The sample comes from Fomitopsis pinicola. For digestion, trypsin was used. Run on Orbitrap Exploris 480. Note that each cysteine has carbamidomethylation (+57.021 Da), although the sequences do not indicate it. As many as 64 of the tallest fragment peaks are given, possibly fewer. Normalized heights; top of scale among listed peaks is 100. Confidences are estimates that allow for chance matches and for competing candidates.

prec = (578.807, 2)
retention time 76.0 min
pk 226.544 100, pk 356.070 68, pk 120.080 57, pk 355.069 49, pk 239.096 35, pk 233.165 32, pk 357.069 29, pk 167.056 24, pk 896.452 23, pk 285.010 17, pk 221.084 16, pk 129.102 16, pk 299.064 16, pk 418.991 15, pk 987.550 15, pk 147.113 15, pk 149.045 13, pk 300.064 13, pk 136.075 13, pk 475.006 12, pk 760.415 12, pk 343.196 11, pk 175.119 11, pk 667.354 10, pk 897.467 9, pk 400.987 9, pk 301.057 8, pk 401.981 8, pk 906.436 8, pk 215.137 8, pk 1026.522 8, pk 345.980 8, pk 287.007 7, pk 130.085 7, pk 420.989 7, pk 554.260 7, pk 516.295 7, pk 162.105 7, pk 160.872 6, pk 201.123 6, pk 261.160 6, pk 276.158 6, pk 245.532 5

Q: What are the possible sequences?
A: LFTQLFMEK
Reliability: high
Competing matches: nothing close

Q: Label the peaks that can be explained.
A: 147.113 y1; 276.158 y2; 554.260 y4; 667.354 y5; 896.452 y7; 261.160 b2; 129.102 y1-H2O; 130.085 y1-NH3; 233.165 a2; 343.196 int. TQL; 120.080 imm(F)

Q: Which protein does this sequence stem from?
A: Cytochrome P450 (FOMPIDRAFT_1163803, S8E8C6, Fomitopsis schrenkii), residues 131 to 139.

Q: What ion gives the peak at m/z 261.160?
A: The signal at m/z 261.160 corresponds to b2, namely the first 2 residues (LF), charge 1+.

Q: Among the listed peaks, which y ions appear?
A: y1, y2, y4, y5 and y7.